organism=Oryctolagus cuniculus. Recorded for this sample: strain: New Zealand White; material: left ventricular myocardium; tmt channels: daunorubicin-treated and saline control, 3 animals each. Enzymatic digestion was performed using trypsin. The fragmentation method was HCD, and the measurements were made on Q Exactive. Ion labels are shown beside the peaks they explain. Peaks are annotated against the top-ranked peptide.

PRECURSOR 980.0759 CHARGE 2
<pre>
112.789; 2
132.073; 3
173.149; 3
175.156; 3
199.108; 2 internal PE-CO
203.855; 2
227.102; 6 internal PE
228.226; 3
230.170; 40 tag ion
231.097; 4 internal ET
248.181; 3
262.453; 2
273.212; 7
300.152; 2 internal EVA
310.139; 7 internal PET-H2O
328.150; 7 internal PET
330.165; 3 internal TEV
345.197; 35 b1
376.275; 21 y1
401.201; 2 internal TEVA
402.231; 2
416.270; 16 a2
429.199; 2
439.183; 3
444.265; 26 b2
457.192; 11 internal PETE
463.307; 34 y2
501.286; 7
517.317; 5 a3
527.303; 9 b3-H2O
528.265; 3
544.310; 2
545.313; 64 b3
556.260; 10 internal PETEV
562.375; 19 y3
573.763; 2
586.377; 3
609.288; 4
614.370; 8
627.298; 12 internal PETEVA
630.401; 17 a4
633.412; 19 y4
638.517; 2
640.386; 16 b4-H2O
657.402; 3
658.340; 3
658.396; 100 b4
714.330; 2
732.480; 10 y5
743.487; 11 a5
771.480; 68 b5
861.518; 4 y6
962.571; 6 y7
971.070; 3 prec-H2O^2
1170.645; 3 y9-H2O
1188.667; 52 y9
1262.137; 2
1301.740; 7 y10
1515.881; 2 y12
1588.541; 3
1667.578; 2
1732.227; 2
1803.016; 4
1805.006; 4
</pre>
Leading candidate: (tmt)-DVTLIPETEVAVSK(tmt) (prob. 99%)
PTMs: a TMT 6/10/11-plex tag on the N-terminus and a TMT 6/10/11-plex tag on K14 | Elemental formula: C82[13C]8H153N17[15N]2O28 | Calculated mass: 1958.1342 Da | Mass error: +1.6 ppm | Cleavages seen: 12 of 13 | From protein: Microtubule-associated protein (MAP4, A0A5F9CXY5) | Location: 647-660 | Organism: Oryctolagus cuniculus | Observed mass: 1958.137 Da | Residues the ladder does not order: P6-E7